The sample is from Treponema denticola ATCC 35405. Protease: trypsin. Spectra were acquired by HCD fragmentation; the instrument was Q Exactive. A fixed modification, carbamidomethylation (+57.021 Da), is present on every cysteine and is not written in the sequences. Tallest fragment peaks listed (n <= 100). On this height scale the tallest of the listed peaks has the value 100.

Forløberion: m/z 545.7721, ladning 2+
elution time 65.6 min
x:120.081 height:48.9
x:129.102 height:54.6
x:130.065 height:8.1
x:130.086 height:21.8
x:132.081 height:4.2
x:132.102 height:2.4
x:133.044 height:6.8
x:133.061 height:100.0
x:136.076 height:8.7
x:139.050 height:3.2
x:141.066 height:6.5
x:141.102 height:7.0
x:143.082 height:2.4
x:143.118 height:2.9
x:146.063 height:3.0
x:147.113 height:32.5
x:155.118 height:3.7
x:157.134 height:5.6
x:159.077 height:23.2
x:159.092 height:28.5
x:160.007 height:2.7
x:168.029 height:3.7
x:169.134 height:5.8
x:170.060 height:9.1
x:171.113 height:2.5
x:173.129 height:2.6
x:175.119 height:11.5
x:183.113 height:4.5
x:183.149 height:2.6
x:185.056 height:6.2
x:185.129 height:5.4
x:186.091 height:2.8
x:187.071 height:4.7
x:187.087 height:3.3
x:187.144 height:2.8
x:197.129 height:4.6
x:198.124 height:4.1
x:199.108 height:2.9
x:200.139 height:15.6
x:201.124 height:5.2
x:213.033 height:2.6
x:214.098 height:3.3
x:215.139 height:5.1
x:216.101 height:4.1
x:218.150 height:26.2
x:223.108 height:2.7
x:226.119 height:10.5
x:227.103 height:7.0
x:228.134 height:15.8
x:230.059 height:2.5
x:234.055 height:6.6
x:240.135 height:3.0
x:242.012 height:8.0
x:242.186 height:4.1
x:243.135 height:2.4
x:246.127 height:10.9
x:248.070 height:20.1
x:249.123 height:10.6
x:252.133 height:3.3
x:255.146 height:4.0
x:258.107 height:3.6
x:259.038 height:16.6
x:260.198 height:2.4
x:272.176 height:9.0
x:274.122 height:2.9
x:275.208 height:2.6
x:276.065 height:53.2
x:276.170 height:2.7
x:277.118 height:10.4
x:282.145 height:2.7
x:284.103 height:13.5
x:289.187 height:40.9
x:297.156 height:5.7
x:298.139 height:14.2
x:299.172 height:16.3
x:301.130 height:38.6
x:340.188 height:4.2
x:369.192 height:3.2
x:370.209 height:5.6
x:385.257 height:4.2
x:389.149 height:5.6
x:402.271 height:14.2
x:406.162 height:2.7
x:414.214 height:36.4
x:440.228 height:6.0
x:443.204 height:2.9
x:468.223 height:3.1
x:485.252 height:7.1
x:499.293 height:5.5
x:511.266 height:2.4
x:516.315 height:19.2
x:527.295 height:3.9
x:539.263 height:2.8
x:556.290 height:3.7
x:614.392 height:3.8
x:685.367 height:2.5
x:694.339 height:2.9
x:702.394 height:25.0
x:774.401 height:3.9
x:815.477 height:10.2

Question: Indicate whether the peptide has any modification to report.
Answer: None.

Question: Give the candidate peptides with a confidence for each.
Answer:
#1 DCLWNIAAK | 0.99

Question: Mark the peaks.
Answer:
y1-18	129.102
y1-17	130.086
Imm-C(cam)	133.044
y1	147.113
Imm-W	159.092
y2-18	200.139
y2-17	201.124
y2	218.150
a2	248.070
b2	276.065
y3	289.187
internal NIA	299.172
internal NIAA	370.209
b3	389.149
y4	402.271
internal LWN	414.214
internal WNIA	485.252
y5	516.315
internal LWNI	527.295
y6-17	685.367
y6	702.394
y7	815.477

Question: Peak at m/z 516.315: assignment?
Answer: Ion: y5. m/z: 516.315. Corresponds to the last 5 residues (NIAAK), charge 1+.

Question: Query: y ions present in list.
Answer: y1, y2, y3, y4, y5, y6 and y7.

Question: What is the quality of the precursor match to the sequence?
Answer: The calculated m/z is 545.7711, so the error is +1.8 ppm.

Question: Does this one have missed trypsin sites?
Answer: No missed cleavages.